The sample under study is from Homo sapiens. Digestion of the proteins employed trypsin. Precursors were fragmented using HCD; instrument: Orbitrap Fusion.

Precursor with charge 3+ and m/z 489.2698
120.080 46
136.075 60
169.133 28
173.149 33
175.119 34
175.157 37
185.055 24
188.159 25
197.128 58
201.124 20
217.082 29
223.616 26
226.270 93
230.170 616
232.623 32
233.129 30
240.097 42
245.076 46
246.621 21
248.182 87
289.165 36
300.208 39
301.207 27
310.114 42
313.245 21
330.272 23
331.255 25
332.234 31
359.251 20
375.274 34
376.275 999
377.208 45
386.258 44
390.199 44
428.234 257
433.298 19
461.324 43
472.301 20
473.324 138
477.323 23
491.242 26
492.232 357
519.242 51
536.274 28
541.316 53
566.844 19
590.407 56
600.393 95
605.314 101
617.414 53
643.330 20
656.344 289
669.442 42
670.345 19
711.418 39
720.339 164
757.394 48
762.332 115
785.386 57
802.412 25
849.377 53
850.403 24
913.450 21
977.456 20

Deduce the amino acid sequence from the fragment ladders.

In neutral form, the 3+ precursor at m/z 489.2698 has a mass of 1464.788 Da.

b series, read from the N-terminus, beginning at a proton (1.007):
b1 377.208: +376.201 = M(+15.99) with the terminal +229.16
b2 492.232: +115.024 = D
b3 605.314: +113.082 = L/I
b4 720.339: +115.025 = D
b5 849.377: +129.038 = E
Final b -> MH+ less water: 598.41 = a stretch of undetermined residues

Putting the steps together: [TMT6plex]-M[Oxidation]DLDE{598.41}. This is not a full sequence. Any L could be I.

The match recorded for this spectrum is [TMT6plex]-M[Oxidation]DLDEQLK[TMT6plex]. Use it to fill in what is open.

The gap of 598.41 is QLK[TMT6plex], calculated 598.401.
Its calculated mass is 1464.790 Da, and the precursor gives 1464.788.

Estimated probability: 0.99
Peak labels: 376.275 -> y1, 230.170 -> intact tag, 492.232 -> b2, 656.344 -> b4-CH4SO, 428.234 -> b2-CH4SO, 720.339 -> b4, 605.314 -> b3, 600.393 -> y3-NH3, 785.386 -> b5-CH4SO, 849.377 -> b5, 617.414 -> y3, 541.316 -> b3-CH4SO, 377.208 -> b1, 977.456 -> b6, 359.251 -> y1-NH3